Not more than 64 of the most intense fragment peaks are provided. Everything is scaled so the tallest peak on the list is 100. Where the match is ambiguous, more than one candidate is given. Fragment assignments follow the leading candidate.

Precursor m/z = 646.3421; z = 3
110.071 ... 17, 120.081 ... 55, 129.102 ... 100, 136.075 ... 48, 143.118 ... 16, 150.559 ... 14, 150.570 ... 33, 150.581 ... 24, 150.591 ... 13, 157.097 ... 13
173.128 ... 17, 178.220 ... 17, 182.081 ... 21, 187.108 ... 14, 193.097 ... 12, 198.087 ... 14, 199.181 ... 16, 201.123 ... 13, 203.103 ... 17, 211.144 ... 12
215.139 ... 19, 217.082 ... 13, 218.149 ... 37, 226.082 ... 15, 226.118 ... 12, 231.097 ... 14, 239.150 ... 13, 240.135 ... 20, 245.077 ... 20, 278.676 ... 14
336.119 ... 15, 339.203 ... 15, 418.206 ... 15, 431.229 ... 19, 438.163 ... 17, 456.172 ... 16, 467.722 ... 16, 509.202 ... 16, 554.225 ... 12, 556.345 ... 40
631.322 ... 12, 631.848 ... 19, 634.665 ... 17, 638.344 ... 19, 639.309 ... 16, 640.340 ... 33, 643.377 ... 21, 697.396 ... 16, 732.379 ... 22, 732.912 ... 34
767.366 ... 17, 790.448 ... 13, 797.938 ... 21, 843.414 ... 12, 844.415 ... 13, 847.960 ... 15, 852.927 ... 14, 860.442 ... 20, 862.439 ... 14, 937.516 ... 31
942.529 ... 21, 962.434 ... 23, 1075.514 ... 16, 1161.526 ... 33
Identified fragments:
- immonium F, 120.08
- y5, 556.35
- y2, 218.15
- y13²⁺, 732.91
- p-H2O³⁺, 640.34
- y8, 937.52
- y6, 643.38
- b15²⁺, 860.44
- y11-H2O²⁺, 631.85
- b7-H2O, 767.37
- y12²⁺, 697.40
- b4-NH3, 456.17
- b6-H2O, 639.31
- int. PLQ, 339.20
- y15²⁺, 847.96
- b2-NH3, 226.08
- y5²⁺, 278.68
- y2-NH3, 201.12
- y7, 790.45
Ranking:
  QNTEALQSKFFSPLQKA	0.99
Modified residues: none
Elemental formula: C87H137N23O27
Theoretical neutral mass: 1936.0054 Da
Mass error: -0.5 ppm
Matched intensity: 33%
Backbone bonds with an ion: 8 of 16
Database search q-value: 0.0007
Protein match: 2,4-dienoyl-CoA reductase [(3E)-enoyl-CoA-producing], mitochondrial (DECR1, Q16698)
Protein positions: 34-50
Species: Homo sapiens
Residues whose order the peaks leave open: Q1-N2, T3-E4, L6-K9, P13-Q15, K16-A17

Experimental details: Derived from Homo sapiens. Recorded for this sample: extract: HLA-I bound peptides (immunoprecipitation). Digestion protocol: none (no protease). The mass spectrometer used was Orbitrap Fusion Lumos, with HCD as the fragmentation method.